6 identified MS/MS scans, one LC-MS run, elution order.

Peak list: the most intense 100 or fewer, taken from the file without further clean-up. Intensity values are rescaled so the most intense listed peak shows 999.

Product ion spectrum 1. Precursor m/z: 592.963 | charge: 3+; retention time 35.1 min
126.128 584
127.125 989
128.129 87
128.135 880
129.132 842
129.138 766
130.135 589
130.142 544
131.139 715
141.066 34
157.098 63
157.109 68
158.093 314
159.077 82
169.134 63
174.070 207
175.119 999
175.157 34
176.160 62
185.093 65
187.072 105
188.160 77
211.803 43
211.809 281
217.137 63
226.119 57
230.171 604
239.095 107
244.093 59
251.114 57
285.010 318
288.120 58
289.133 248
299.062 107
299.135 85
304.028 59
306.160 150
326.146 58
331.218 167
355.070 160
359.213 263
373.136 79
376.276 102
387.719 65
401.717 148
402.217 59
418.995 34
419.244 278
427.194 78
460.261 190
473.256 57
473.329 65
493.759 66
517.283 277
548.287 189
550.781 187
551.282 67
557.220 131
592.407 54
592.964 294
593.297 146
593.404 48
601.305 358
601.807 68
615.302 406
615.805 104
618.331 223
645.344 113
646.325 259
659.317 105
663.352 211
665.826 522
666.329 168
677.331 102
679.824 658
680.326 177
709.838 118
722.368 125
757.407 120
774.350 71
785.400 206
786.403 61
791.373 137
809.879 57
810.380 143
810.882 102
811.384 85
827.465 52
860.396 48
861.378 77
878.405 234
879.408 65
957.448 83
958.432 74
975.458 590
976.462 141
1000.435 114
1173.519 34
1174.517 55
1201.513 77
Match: [TMT6plex]-ETGERPSNEEIMR
Confidence: confident
Other candidates: none
Bond coverage: 12 of 12
Protein's organism: Mus musculus
Neutral mass: 1775.867 Da
Order not fixed by the main ion series: none
Ion assignments: 175.119 = y1+; 127.125 = reporter ion; 128.135 = reporter ion; 129.132 = reporter ion; 129.138 = reporter ion; 131.139 = reporter ion; 679.824 = b10++; 230.171 = cleaved tag; 975.458 = y8+; 130.135 = reporter ion; 126.128 = reporter ion; 130.142 = reporter ion; 615.302 = b9++; 158.093 = y1-NH3+; 592.964 = p+++; 419.244 = y3+; 517.283 = b3+; 359.213 = b1+; 646.325 = b4+; 289.133 = y2-NH3+; 878.405 = y7+; 618.331 = a4+; 785.400 = b5-NH3+; 460.261 = b2+; 548.287 = y4+; 550.781 = b8++; 680.326 = b10++ M+1; 331.218 = a1+; 306.160 = y2+; 401.717 = b5++; 593.297 = p+++ M+1; 976.462 = y8+ M+1; 791.373 = y6+; 557.220 = internal PSNEE; 709.838 = y12++; 187.072 = internal GE; 659.317 = y11++; 615.805 = b9++ M+1; 677.331 = y5+; 128.129 = reporter ion; 299.135 = internal PSN; 957.448 = y8-H2O+; 159.077 = internal TG; 373.136 = internal NEE; 861.378 = y7-NH3+; 958.432 = y8-NH3+; 774.350 = y6-NH3+; 157.109 = y1-H2O+; 551.282 = b8++ M+1; 493.759 = b7++; 185.093 = internal PS; 879.408 = y7+ M+1; 157.098 = internal PS-CO; 786.403 = b5-NH3+ M+1; 244.093 = internal NE; 402.217 = b5++ M+1; 288.120 = internal TGE; 860.396 = y7-H2O+; 141.066 = internal TG-H2O

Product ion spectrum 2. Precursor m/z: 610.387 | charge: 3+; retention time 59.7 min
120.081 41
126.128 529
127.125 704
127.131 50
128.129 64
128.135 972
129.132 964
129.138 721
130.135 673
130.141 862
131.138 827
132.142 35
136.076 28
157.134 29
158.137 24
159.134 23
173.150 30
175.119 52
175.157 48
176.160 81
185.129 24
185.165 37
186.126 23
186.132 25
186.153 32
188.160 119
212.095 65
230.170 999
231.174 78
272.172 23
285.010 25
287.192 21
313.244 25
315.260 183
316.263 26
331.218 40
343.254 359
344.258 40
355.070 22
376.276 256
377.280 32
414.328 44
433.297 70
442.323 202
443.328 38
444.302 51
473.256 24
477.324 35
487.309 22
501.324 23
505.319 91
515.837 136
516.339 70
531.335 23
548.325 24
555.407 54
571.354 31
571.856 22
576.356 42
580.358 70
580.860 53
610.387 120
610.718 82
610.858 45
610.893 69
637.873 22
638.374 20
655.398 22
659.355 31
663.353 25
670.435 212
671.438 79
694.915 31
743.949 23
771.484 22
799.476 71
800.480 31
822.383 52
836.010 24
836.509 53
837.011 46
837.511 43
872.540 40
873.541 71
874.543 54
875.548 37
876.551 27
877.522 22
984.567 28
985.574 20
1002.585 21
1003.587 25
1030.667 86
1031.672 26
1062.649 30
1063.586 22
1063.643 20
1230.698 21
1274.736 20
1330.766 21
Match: [TMT6plex]-LVIDEPAK[TMT6plex]EK[TMT6plex]
Confidence: fairly confident
Other candidates: none
Bond coverage: 7 of 9
Protein's organism: Mus musculus
Neutral mass: 1828.139 Da
Order not fixed by the main ion series: P6-K8
Ion assignments: 230.170 = cleaved tag; 128.135 = reporter ion; 129.132 = reporter ion; 130.141 = reporter ion; 131.138 = reporter ion; 129.138 = reporter ion; 127.125 = reporter ion; 130.135 = reporter ion; 126.128 = reporter ion; 343.254 = b1+; 376.276 = y1+; 670.435 = b4+; 442.323 = b2+; 315.260 = a1+; 515.837 = y5++; 610.387 = p+++; 505.319 = y2+; 1030.667 = y5+; 610.718 = p+++ M+1; 671.438 = b4+ M+1; 231.174 = cleaved tag M+1; 799.476 = b5+; 516.339 = y5++ M+1; 580.358 = y6++; 128.129 = reporter ion; 555.407 = b3+; 580.860 = y6++ M+1; 127.131 = reporter ion; 414.328 = a2+; 344.258 = b1+ M+1; 443.328 = b2+ M+1; 132.142 = reporter ion M+1; 377.280 = y1+ M+1; 571.354 = y6-H2O++; 800.480 = b5+ M+1; 1031.672 = y5+ M+1; 316.263 = a1+ M+1; 743.949 = y9++; 571.856 = y6-H2O++ M+1; 771.484 = a5+; 487.309 = y2-H2O+; 637.873 = y7++; 655.398 = internal EPAK[TMT6plex]; 638.374 = y7++ M+1; 1274.736 = y7+

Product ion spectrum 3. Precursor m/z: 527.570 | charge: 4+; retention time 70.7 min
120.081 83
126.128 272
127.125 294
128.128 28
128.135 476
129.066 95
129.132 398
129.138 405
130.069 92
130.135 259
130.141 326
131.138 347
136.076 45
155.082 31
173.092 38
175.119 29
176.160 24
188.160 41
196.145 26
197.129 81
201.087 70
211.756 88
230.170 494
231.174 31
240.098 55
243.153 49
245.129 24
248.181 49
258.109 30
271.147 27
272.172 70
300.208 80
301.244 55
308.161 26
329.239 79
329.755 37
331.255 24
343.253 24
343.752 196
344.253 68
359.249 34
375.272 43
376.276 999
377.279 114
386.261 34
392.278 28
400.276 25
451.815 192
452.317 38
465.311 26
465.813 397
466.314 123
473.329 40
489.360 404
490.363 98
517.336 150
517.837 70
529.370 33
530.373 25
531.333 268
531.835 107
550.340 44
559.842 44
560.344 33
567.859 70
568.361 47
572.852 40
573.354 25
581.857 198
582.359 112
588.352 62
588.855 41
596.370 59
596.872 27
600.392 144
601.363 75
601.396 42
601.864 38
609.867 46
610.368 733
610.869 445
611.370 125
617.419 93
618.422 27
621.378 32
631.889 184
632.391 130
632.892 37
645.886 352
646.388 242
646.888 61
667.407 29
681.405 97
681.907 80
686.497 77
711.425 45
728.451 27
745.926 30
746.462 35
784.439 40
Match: [TMT6plex]-VK[TMT6plex]PFMTGAAEQIK[TMT6plex]
Confidence: confident
Other candidates: none
Bond coverage: 12 of 12
Protein's organism: Mus musculus
Neutral mass: 2106.251 Da
Order not fixed by the main ion series: none
Ion assignments: 376.276 = y1+; 610.368 = b7++; 230.170 = cleaved tag; 128.135 = reporter ion; 610.869 = b7++ M+1; 129.138 = reporter ion; 489.360 = y2+; 129.132 = reporter ion; 465.813 = b4++; 645.886 = b8++; 131.138 = reporter ion; 130.141 = reporter ion; 127.125 = reporter ion; 126.128 = reporter ion; 531.333 = b5++; 130.135 = reporter ion; 646.388 = b8++ M+1; 581.857 = b6++; 343.752 = b2++; 600.392 = y3-NH3+; 611.370 = b7++ M+2; 466.314 = b4++ M+1; 377.279 = y1+ M+1; 582.359 = b6++ M+1; 531.835 = b5++ M+1; 490.363 = y2+ M+1; 681.405 = b9++; 129.066 = internal GA; 617.419 = y3+; 120.081 = immonium F; 681.907 = b9++ M+1; 329.239 = b1+; 686.497 = b2+; 601.363 = b7-H2O++; 201.087 = internal AE; 344.253 = b2++ M+1; 646.888 = b8++ M+2; 240.098 = internal EQ-H2O; 301.244 = a1+; 601.396 = y3-NH3+ M+1; 572.852 = b6-H2O++; 173.092 = internal AE-CO; 601.864 = b7-H2O++ M+1; 746.462 = y4+; 359.249 = y1-NH3+; 231.174 = cleaved tag M+1; 258.109 = internal EQ; 745.926 = b10++; 392.278 = b3++; 128.128 = reporter ion; 728.451 = y4-H2O+; 618.422 = y3+ M+1; 573.354 = b6-H2O++ M+1; 245.129 = internal PF

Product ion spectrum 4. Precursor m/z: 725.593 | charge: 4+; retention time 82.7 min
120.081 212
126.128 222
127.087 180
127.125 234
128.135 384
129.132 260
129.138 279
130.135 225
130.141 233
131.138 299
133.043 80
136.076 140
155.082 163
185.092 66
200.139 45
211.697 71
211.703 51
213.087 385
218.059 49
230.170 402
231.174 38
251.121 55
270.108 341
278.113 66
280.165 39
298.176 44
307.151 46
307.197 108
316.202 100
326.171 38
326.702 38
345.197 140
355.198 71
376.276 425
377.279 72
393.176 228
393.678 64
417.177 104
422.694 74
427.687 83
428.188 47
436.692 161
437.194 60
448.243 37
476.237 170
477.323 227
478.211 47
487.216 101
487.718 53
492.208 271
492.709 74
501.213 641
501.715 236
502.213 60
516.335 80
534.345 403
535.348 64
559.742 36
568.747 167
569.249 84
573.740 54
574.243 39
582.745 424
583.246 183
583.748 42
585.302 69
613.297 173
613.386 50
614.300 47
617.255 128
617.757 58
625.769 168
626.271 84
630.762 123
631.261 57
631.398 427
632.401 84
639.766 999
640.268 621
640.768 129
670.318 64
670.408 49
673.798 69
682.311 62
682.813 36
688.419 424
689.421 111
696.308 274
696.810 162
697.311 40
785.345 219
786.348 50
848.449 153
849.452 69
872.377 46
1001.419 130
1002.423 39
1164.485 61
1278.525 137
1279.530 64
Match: [TMT6plex]-DMHGDSEYNIMFGPDIC[Carbamidomethyl]GPGTK[TMT6plex]
Confidence: confident
Other candidates: none
Bond coverage: 16 of 21
Protein's organism: Mus musculus
Neutral mass: 2898.343 Da
Order not fixed by the main ion series: M11-I16
Ion assignments: 639.766 = b9++; 501.213 = b7++; 640.268 = b9++ M+1; 631.398 = y4+; 376.276 = y1+; 688.419 = y5+; 582.745 = b8++; 534.345 = y3+; 230.170 = cleaved tag; 213.087 = internal PD; 128.135 = reporter ion; 270.108 = internal GPD; 131.138 = reporter ion; 129.138 = reporter ion; 696.308 = b10++; 492.208 = b7-H2O++; 129.132 = reporter ion; 501.715 = b7++ M+1; 127.125 = reporter ion; 130.141 = reporter ion; 393.176 = b5++; 477.323 = y2+; 130.135 = reporter ion; 126.128 = reporter ion; 785.345 = b5+; 120.081 = immonium F; 583.246 = b8++ M+1; 127.087 = internal GP-CO; 613.297 = b3+; 476.237 = b2+; 155.082 = internal GP; 696.810 = b10++ M+1; 436.692 = b6++; 848.449 = y6+; 136.076 = immonium Y; 345.197 = b1+; 1278.525 = b9+; 1001.419 = b7+; 640.768 = b9++ M+2; 630.762 = b9-H2O++; 689.421 = y5+ M+1; 307.197 = y4-H2O++; 417.177 = internal FGPD; 316.202 = y4++; 632.401 = y4+ M+1; 427.687 = b6-H2O++; 133.043 = immonium C(cam); 516.335 = y3-H2O+; 492.709 = b7-H2O++ M+1; 377.279 = y1+ M+1; 585.302 = a3+; 849.452 = y6+ M+1; 278.113 = internal YN; 185.092 = internal PD-CO; 670.318 = b4+; 1279.530 = b9+ M+1; 393.678 = b5++ M+1; 535.348 = y3+ M+1; 1164.485 = b8+; 502.213 = b7++ M+2; 437.194 = b6++ M+1; 631.261 = b9-H2O++ M+1; 573.740 = b8-H2O++; 786.348 = b5+ M+1; 613.386 = y4-H2O+; 218.059 = internal C[Carbamidomethyl]G; 670.408 = y5-H2O+; 614.300 = b3+ M+1; 428.188 = b6-H2O++ M+1; 307.151 = b3++; 872.377 = b6+; 583.748 = b8++ M+2; 697.311 = b10++ M+2; 574.243 = b8-H2O++ M+1; 1002.423 = b7+ M+1; 326.171 = internal PDI; 231.174 = cleaved tag M+1; 448.243 = a2+

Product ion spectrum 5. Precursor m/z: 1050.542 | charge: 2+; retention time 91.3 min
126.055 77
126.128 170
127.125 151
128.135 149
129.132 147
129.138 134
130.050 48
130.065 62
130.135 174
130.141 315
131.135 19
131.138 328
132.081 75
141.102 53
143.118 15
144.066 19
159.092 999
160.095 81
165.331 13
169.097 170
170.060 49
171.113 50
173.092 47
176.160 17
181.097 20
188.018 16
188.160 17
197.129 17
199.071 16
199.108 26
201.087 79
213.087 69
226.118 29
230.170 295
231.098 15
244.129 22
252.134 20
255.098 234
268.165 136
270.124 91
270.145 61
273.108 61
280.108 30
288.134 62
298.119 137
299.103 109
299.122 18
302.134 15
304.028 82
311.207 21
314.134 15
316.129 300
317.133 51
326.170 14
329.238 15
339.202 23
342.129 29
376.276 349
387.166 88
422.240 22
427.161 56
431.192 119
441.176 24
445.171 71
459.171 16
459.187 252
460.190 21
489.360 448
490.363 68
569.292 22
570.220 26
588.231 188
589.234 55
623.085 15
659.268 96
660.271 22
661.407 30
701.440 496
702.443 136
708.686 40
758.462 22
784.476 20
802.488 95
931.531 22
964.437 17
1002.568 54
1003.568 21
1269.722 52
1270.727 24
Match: [Acetyl]-TEWEAATPAVAETPDIK[TMT6plex]
Confidence: confident
Other candidates: none
Bond coverage: 12 of 16
Protein's organism: Mus musculus
Neutral mass: 2099.069 Da
Order not fixed by the main ion series: A6-T7, P8-V10, P14-D15
Ion assignments: 159.092 = immonium W; 701.440 = y4+; 489.360 = y2+; 376.276 = y1+; 131.138 = reporter ion; 130.141 = reporter ion; 316.129 = internal EW; 230.170 = cleaved tag; 459.187 = b3+; 255.098 = b2-H2O+; 588.231 = b4+; 130.135 = reporter ion; 126.128 = reporter ion; 169.097 = internal PA; 127.125 = reporter ion; 128.135 = reporter ion; 129.132 = reporter ion; 298.119 = internal EW-H2O; 702.443 = y4+ M+1; 268.165 = internal PAV; 129.138 = reporter ion; 431.192 = a3+; 659.268 = b5+; 802.488 = y5+; 387.166 = internal WEA; 160.095 = immonium W M+1; 201.087 = internal EA; 445.171 = internal EWE; 213.087 = internal PD; 490.363 = y2+ M+1; 288.134 = internal EW-CO; 270.145 = internal ATP; 273.108 = b2+; 427.161 = internal EWE-H2O; 589.234 = b4+ M+1; 1002.568 = y7+; 141.102 = internal PA-CO; 1269.722 = y10+; 317.133 = internal EW M+1; 171.113 = internal AV; 173.092 = internal AT; 226.118 = internal AAT-H2O; 570.220 = b4-H2O+; 199.108 = internal TP; 441.176 = b3-H2O+; 1270.727 = y10+ M+1; 339.202 = internal PAVA; 931.531 = y6+; 244.129 = internal AAT; 569.292 = internal PAVAET; 660.271 = b5+ M+1; 460.190 = b3+ M+1; 1003.568 = y7+ M+1; 784.476 = y5-H2O+; 252.134 = internal ATP-H2O; 181.097 = internal TP-H2O; 144.066 = b1+; 131.135 = reporter ion; 299.122 = internal EW-H2O M+1; 143.118 = internal AV-CO; 314.134 = internal TPD; 302.134 = internal AET; 231.098 = internal ET; 326.170 = internal PDI

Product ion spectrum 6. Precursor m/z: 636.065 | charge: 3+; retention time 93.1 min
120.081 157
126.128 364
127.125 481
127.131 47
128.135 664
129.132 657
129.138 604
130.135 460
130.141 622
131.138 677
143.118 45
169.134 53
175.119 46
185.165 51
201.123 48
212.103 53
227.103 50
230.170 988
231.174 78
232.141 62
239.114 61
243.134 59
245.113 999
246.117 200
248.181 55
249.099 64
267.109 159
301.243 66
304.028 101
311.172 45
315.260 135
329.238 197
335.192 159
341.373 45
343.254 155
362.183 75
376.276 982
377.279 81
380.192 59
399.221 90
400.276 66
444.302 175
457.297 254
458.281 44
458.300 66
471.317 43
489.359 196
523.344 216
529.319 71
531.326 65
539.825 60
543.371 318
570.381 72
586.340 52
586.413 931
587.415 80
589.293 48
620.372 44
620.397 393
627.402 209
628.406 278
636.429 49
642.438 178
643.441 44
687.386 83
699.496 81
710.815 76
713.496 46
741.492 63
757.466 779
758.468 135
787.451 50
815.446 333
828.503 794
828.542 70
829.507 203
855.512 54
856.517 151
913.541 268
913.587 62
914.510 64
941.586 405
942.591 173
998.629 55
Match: [TMT6plex]-ITVVDALHEIPLK[TMT6plex]
Confidence: confident
Other candidates: none
Bond coverage: 12 of 12
Protein's organism: Mus musculus
Neutral mass: 1905.173 Da
Order not fixed by the main ion series: none
Ion assignments: 230.170 = cleaved tag; 376.276 = y1+; 586.413 = y3+; 828.503 = b6+; 757.466 = b5+; 131.138 = reporter ion; 128.135 = reporter ion; 129.132 = reporter ion; 130.141 = reporter ion; 129.138 = reporter ion; 127.125 = reporter ion; 130.135 = reporter ion; 941.586 = b7+; 126.128 = reporter ion; 543.371 = b3+; 829.507 = b6+ M+1; 489.359 = y2+; 642.438 = b4+; 444.302 = b2+; 942.591 = b7+ M+1; 267.109 = internal HE; 343.254 = b1+; 315.260 = a1+; 758.468 = b5+ M+1; 399.221 = internal VDAL; 377.279 = y1+ M+1; 699.496 = y4+; 587.415 = y3+ M+1; 231.174 = cleaved tag M+1; 362.183 = internal LHE-H2O; 828.542 = y5+; 249.099 = internal HE-H2O; 913.587 = a7+; 239.114 = internal HE-CO; 539.825 = b8++; 380.192 = internal LHE; 243.134 = internal EI; 201.123 = internal TV; 127.131 = reporter ion; 643.441 = b4+ M+1

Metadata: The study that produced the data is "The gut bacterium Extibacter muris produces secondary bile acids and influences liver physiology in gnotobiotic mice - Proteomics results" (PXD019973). Material from Mus musculus was analysed. Recorded for this sample: material: liver. Digestion enzyme: trypsin. Mass spectrometer used: Q Exactive HF.